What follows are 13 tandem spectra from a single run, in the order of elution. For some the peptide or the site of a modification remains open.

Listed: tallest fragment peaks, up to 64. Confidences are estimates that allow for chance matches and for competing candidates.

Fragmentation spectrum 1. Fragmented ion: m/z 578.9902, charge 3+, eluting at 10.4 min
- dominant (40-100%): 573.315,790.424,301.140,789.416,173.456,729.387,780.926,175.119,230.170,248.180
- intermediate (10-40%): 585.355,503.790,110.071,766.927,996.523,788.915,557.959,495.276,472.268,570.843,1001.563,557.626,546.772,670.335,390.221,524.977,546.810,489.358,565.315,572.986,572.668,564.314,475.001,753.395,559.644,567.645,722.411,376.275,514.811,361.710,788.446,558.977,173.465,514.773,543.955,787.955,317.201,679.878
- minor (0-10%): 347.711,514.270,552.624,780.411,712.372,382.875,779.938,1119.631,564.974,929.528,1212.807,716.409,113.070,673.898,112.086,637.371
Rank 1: [TMT6plex]-GGQLHGARPLGTGER
Confidence: confident, 99%
Identified fragments: prec-NH3(3+) at 573.315, y7 at 729.387, b14(2+) at 780.926, y1 at 175.119, cleaved tag at 230.170, b4 at 585.355, b8(2+) at 503.790, Imm-H at 110.071, y10-NH3 at 996.523, b8-NH3(2+) at 495.276, b3 at 472.268, b6(2+) at 390.221, prec-H2O(3+) at 572.986, b5 at 722.411, b5(2+) at 361.710, b13(2+) at 716.409, Imm-R-NH3 at 112.086, b11(2+) at 637.371

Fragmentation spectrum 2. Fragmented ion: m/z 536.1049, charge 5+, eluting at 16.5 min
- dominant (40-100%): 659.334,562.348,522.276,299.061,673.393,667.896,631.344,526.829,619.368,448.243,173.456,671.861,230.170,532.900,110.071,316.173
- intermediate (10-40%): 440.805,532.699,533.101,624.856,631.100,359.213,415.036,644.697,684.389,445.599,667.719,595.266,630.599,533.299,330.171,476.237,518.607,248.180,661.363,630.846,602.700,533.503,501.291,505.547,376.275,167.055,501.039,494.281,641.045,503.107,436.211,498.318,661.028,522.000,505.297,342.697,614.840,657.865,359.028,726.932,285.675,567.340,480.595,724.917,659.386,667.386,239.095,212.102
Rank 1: [TMT6plex]-EYHPDK[TMT6plex]NPNAGDK[TMT6plex]FK[TMT6plex]
Confidence: confident, 99%
Identified fragments: b3 at 659.334, y6(2+) at 562.348, b2 at 522.276, y12(3+) at 673.393, y8(2+) at 667.896, a3 at 631.344, y5(2+) at 526.829, y7(2+) at 619.368, b7(3+) at 448.243, b7(2+) at 671.861, cleaved tag at 230.170, prec-NH3(5+)+i at 532.900, Imm-H at 110.071, y3(2+) at 440.805, prec-NH3(5+) at 532.699, prec-NH3(5+)+2i at 533.101, b1 at 359.213, PDK[TMT6plex]N internal at 684.389, y8(3+) at 445.599, prec-NH3(5+)+3i at 533.299, b3(2+) at 330.171, b9(3+) at 518.607, y10(3+) at 602.700, y1 at 376.275, a2 at 494.281, y11(3+) at 641.045, b5(2+) at 436.211, y4(2+) at 498.318, b6(2+) at 614.840, b8(3+) at 480.595, y9(2+) at 724.917, y8-NH3(2+) at 659.386, NP internal at 212.102

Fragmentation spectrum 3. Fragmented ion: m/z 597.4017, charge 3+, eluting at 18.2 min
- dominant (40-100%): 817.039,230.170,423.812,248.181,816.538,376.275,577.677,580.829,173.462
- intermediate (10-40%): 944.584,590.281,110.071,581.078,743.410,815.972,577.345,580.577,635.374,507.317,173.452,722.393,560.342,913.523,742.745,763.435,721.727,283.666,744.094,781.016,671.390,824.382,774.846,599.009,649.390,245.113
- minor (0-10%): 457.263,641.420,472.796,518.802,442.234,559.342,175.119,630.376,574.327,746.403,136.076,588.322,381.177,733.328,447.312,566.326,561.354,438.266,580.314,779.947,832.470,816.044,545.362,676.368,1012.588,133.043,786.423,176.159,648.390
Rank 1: [TMT6plex]-K[TMT6plex]EIDIK[TMT6plex]K[TMT6plex]
Confidence: tentative, 60%
Identified fragments: cleaved tag at 230.170, y3(2+) at 423.812, y1 at 376.275, b4 at 944.584, b4(2+) at 472.796

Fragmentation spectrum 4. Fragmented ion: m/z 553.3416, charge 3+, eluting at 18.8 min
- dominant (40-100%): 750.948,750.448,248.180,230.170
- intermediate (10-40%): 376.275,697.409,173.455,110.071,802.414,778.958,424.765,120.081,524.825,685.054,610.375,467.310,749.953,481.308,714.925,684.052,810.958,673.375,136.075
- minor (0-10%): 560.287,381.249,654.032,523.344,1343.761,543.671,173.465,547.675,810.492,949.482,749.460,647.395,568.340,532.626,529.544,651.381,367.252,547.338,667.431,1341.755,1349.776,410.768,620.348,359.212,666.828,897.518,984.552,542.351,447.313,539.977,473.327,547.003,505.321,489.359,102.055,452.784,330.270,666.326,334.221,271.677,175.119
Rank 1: [TMT6plex]-K[TMT6plex]SSSISSFK[TMT6plex]
Confidence: confident, 99%
Identified fragments: cleaved tag at 230.170, y1 at 376.275, y4 at 697.409, b4(2+) at 424.765, Imm-F at 120.081, b6(2+) at 524.825, y3 at 610.375, b5(2+) at 481.308, b3(2+) at 381.249, y2 at 523.344, prec-H2O(3+)+i at 547.675, y5 at 810.492, b7(2+) at 568.340, prec-H2O(3+) at 547.338, y6 at 897.518, y7 at 984.552

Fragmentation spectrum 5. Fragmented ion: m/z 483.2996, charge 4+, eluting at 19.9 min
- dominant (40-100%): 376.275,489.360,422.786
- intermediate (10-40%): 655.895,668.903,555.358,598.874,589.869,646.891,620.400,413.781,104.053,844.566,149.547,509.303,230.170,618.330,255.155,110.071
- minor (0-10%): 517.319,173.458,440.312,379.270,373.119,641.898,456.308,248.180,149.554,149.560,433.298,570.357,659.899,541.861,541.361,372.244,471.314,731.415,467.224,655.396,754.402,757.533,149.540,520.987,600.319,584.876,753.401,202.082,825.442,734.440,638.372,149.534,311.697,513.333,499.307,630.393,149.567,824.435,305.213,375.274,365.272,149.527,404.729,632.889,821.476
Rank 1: [TMT6plex]-K[TMT6plex]AVSPPASNMLK[TMT6plex]
Confidence: confident, 99%
Identified fragments: y1 at 376.275, y2 at 489.360, b4(2+) at 422.786, b9(2+) at 655.895, b7(2+) at 555.358, b8(2+) at 598.874, b8-H2O(2+) at 589.869, b9-H2O(2+) at 646.891, y3 at 620.400, b4-H2O(2+) at 413.781, Imm-M at 104.053, b4 at 844.566, cleaved tag at 230.170, b3(2+) at 379.270, b5(2+) at 471.314, PPASN internal at 467.224, b3 at 757.533, SN internal at 202.082, y4 at 734.440, y5 at 821.476

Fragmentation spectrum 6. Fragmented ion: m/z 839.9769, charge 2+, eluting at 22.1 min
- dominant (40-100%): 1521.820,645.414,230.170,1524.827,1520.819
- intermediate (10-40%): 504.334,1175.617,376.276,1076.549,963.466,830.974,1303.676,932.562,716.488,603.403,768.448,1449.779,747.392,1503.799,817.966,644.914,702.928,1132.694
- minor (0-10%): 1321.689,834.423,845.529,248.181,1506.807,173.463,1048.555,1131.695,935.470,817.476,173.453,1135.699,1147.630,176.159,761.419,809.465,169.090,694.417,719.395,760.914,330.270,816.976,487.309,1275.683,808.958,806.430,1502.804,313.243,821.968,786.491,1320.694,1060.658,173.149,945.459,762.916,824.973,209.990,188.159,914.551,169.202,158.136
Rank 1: [Acetyl]-TMDK[TMT6plex]SELVQK[TMT6plex]
Confidence: confident, 99%
Identified fragments: y7(2+) at 645.414, cleaved tag at 230.170, y2 at 504.334, b8 at 1175.617, y1 at 376.276, b7 at 1076.549, b6 at 963.466, prec-H2O(2+) at 830.974, b9 at 1303.676, y6 at 932.562, y4 at 716.488, y3 at 603.403, y9(2+) at 768.448, b4 at 747.392, y8(2+) at 702.928, b5 at 834.423, y5 at 845.529, a7 at 1048.555, a6 at 935.470, a8 at 1147.630, y8-NH3(2+) at 694.417, a4 at 719.395, y2-NH3 at 487.309, a9 at 1275.683, a5 at 806.430, b6-H2O at 945.459, y6-H2O at 914.551

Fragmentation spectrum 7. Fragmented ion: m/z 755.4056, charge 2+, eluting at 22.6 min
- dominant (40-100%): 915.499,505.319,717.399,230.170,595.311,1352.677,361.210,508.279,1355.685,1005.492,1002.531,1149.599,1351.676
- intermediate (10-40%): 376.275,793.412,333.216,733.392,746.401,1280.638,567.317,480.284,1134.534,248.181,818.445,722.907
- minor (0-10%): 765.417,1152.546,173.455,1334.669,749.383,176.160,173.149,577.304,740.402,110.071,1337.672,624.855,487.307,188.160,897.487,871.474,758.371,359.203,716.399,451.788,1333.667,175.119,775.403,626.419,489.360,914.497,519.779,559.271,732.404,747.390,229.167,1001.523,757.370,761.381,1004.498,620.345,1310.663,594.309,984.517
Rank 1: [TMT6plex]-MFSPTPDEK[TMT6plex]
Confidence: confident, 99%
Identified fragments: y6 at 915.499, y2 at 505.319, y4 at 717.399, cleaved tag at 230.170, b3 at 595.311, b1 at 361.210, b2 at 508.279, b7 at 1005.492, y7 at 1002.531, y8 at 1149.599, y1 at 376.275, b5 at 793.412, a1 at 333.216, prec-H2O(2+) at 746.401, a3 at 567.317, a2 at 480.284, b8 at 1134.534, y5 at 818.445, a5 at 765.417, b3-H2O at 577.304, y2-H2O at 487.307, y6-H2O at 897.487, y4(2+) at 359.203, b5-H2O at 775.403, y3 at 620.345, y7-H2O at 984.517

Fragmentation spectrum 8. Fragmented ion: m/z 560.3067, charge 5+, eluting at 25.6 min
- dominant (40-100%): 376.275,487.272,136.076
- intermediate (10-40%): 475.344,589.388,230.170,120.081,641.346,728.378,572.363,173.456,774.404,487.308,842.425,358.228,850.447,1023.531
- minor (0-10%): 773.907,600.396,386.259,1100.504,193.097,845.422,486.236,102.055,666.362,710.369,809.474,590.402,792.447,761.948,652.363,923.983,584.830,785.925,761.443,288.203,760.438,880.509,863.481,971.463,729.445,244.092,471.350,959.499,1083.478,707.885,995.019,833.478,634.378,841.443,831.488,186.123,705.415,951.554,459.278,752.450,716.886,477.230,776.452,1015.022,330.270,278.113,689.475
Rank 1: [TMT6plex]-QEPGSNEEIK[TMT6plex]EFAAGYNVK[TMT6plex]
Confidence: confident, 99%
Identified fragments: y1 at 376.275, b2 at 487.272, Imm-Y at 136.076, y2 at 475.344, y3 at 589.388, cleaved tag at 230.170, Imm-F at 120.081, b4 at 641.346, b5 at 728.378, y3-NH3 at 572.363, K[TMT6plex]E internal at 487.308, b6 at 842.425, b1 at 358.228, b11(2+) at 850.447, b15(2+) at 1023.531, EIK[TMT6plex] internal at 600.396, b8 at 1100.504, Imm-E at 102.055, b5-H2O at 710.369, y5 at 809.474, y5-NH3 at 792.447, b12(2+) at 923.983, b10(2+) at 785.925, y6 at 880.509, y6-NH3 at 863.481, b7 at 971.463, NE internal at 244.092, IK[TMT6plex] internal at 471.350, b13(2+) at 959.499, b8-NH3 at 1083.478, b14(2+) at 995.019, K[TMT6plex]EF internal at 634.378, b11-H2O(2+) at 841.443, K[TMT6plex]EFA internal at 705.415, y7 at 951.554, a2 at 459.278, y4 at 752.450, b15-NH3(2+) at 1015.022, YN internal at 278.113

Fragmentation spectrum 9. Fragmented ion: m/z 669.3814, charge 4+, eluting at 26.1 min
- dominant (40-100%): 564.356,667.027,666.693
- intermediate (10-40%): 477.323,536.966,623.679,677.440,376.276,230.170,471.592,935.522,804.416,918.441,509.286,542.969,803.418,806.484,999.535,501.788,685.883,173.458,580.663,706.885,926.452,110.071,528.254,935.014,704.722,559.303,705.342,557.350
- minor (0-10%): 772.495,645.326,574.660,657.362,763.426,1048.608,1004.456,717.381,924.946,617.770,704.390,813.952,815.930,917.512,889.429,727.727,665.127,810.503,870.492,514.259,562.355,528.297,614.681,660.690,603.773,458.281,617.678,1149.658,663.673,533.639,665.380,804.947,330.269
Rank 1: [TMT6plex]-EVVMDDHK[TMT6plex]LTLEELSTK[TMT6plex]
Confidence: confident, 99%
Identified fragments: y3 at 564.356, b13(3+)+i at 667.027, b13(3+) at 666.693, y2 at 477.323, b12(3+) at 623.679, y4 at 677.440, y1 at 376.276, cleaved tag at 230.170, b8(3+) at 471.592, y6 at 935.522, b6 at 918.441, b9(3+) at 509.286, b10(3+) at 542.969, b5 at 803.418, y5 at 806.484, b13(2+) at 999.535, b11(3+) at 580.663, b8(2+) at 706.885, Imm-H at 110.071, b7(2+) at 528.254, b12(2+) at 935.014, b14(3+)+i at 704.722, b3 at 557.350, b9(2+) at 763.426, y7 at 1048.608, b14(3+) at 704.390, b10(2+) at 813.952, y6-H2O at 917.512, prec-NH3(4+) at 665.127, y10(2+) at 810.503, b11(2+) at 870.492, b2 at 458.281, y8 at 1149.658, prec-NH3(4+)+i at 665.380, b10-H2O(2+) at 804.947

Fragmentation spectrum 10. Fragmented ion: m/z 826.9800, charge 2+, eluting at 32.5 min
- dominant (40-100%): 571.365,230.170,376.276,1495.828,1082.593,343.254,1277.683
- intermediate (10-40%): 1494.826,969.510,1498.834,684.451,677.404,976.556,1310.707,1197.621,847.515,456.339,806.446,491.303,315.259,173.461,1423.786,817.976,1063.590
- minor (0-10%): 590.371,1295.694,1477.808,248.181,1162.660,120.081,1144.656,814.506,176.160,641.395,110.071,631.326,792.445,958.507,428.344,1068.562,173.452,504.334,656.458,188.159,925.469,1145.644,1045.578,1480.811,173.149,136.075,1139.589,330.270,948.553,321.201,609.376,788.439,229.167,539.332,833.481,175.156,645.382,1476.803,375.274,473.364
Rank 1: [TMT6plex]-LLDLYESVDK[TMT6plex]
Confidence: confident, 99%
Identified fragments: b3 at 571.365, cleaved tag at 230.170, y1 at 376.276, y7 at 1082.593, b1 at 343.254, b9 at 1277.683, y6 at 969.510, b4 at 684.451, y4 at 677.404, b6 at 976.556, y9 at 1310.707, y8 at 1197.621, b5 at 847.515, b2 at 456.339, y5 at 806.446, y2 at 491.303, a1 at 315.259, prec-H2O(2+) at 817.976, b7 at 1063.590, y3 at 590.371, b8 at 1162.660, b8-H2O at 1144.656, a2 at 428.344, a4 at 656.458, b7-H2O at 1045.578, Imm-Y at 136.075, y5-H2O at 788.439

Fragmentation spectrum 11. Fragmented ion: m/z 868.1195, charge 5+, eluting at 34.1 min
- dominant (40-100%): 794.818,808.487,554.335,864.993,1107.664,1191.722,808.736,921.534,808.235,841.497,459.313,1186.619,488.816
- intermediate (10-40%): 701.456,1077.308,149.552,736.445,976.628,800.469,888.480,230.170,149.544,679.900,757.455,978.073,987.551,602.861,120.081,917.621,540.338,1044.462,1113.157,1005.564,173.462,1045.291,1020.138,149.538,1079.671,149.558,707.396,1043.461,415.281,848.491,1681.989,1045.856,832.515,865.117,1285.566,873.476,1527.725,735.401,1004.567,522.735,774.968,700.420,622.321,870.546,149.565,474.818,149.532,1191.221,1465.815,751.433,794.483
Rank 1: [TMT6plex]-LK[TMT6plex]EFMPPGLQELIPFVK[TMT6plex]PAPIEQEPSK[TMT6plex]K[TMT6plex]
Confidence: confident, 99%
Identified fragments: y15(3+) at 794.818, b5(2+) at 554.335, b11(2+) at 864.993, b5 at 1107.664, y15(2+) at 1191.722, b12(2+) at 921.534, y11(2+) at 841.497, y4(2+) at 459.313, b4(2+) at 488.816, PFVK[TMT6plex] internal at 701.456, y23(3+) at 1077.308, b9(2+) at 736.445, b4 at 976.628, b10(2+) at 800.469, cleaved tag at 230.170, b8(2+) at 679.900, y9(2+) at 757.455, b13(2+) at 978.073, b6(2+) at 602.861, Imm-F at 120.081, y4 at 917.621, y12(2+) at 1020.138, a5 at 1079.671, b3(2+) at 415.281, y11 at 1681.989, y16(3+) at 832.515, y8-NH3(2+) at 700.420, PPGLQE internal at 622.321

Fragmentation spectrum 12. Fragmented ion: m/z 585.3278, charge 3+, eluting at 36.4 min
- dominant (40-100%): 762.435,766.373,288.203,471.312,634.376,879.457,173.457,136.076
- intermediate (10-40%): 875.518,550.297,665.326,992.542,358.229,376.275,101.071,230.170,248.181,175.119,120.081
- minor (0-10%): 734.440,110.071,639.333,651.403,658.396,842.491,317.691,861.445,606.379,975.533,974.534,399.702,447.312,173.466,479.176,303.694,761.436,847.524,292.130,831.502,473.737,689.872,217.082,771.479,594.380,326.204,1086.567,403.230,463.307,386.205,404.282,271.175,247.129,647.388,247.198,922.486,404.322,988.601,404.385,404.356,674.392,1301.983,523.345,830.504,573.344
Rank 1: [TMT6plex]-QLYQILTDFDIR
Confidence: confident, 99%
Identified fragments: b4 at 762.435, y6 at 766.373, y2 at 288.203, b2 at 471.312, b3 at 634.376, y7 at 879.457, Imm-Y at 136.076, b5 at 875.518, y4 at 550.297, y5 at 665.326, y8 at 992.542, b1 at 358.229, Imm-Q at 101.071, cleaved tag at 230.170, y1 at 175.119, Imm-F at 120.081, a4 at 734.440, y7-H2O at 861.445, a3 at 606.379, y8-H2O+i at 975.533, y8-H2O at 974.534, TDFD internal at 479.176, a5 at 847.524, YQ internal at 292.130, y11-H2O(2+) at 689.872, TD internal at 217.082, y3 at 403.230, y3-NH3 at 386.205, y2-NH3 at 271.175, b6 at 988.601

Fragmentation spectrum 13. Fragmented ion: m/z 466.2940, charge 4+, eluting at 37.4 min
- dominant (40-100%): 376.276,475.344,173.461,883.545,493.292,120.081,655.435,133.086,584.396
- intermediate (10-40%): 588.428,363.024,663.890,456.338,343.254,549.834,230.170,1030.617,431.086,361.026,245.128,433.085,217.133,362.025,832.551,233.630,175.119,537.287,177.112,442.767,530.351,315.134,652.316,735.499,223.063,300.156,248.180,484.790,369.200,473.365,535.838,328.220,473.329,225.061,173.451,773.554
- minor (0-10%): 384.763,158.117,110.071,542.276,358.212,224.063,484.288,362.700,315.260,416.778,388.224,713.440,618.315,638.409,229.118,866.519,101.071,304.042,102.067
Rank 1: [TMT6plex]-ILQAIDFPFLVK[TMT6plex]
Confidence: confident, 99%
Identified fragments: y1 at 376.276, y2 at 475.344, b6 at 883.545, Imm-F at 120.081, b4 at 655.435, b3 at 584.396, y3 at 588.428, b2 at 456.338, b1 at 343.254, cleaved tag at 230.170, b7 at 1030.617, FP internal at 245.128, FP-CO internal at 217.133, y5 at 832.551, y4 at 735.499, AID internal at 300.156, PFL internal at 358.212, a1 at 315.260, y5(2+) at 416.778, b4-NH3 at 638.409, ID internal at 229.118, b6-NH3 at 866.519, Imm-Q at 101.071

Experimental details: The sample material stems from Homo sapiens. Recorded for this sample: material: sperm from semen; clinical group: normal. Proteolytic enzyme: trypsin. Fragment spectra were generated by HCD and measured on Orbitrap Fusion.